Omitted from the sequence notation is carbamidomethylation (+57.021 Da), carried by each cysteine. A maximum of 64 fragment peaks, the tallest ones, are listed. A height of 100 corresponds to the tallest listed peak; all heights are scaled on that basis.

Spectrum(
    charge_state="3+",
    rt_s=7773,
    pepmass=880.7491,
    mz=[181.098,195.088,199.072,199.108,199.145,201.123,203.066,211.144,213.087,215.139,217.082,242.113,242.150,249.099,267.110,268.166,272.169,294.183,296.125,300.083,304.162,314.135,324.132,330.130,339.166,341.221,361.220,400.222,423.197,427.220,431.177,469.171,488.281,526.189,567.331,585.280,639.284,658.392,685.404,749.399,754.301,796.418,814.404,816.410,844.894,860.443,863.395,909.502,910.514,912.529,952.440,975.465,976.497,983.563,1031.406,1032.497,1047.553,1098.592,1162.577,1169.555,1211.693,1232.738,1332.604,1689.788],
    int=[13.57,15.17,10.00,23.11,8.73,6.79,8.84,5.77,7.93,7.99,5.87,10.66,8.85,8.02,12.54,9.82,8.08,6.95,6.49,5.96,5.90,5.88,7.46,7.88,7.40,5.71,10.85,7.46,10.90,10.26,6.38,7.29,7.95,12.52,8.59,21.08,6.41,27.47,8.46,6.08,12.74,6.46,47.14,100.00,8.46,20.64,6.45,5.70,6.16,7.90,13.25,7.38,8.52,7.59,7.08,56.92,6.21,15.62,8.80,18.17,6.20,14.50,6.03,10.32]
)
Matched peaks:
mz,ion
304.16,y2 +ER
658.39,y5 +LQL
860.44,y7 +SD
975.47,y8 +D
1032.50,y9 +G
1169.56,y10 +H
585.28,y10++
1332.60,y11 +Y
844.89,y15++
199.15,b2 +VV
952.44,b9
400.22,y3-NH3
268.17,b3-H2O
296.13,int. DPT-H2O
314.14,int. DPT
324.13,int. EHG
423.20,int. HGID
427.22,int. IDPT
431.18,int. VSDE
469.17,int. SDEH
Possible identities: {"VVSDEHGIDPTGTYHGDSDLQLER": "probable"}
Precursor mass error: +5.9 ppm
Explained intensity: 34%
Backbone bonds with an ion: 9 of 23
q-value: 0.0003

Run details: Sample species: Chlamydomonas reinhardtii. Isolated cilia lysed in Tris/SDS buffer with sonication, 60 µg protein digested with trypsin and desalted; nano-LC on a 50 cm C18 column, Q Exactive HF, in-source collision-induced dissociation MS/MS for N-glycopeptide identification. Experimental condition: strain: M32; genotype: wild type; material: isolated cilia. Protease used: trypsin. Fragmentation by HCD; spectra measured on Q Exactive HF.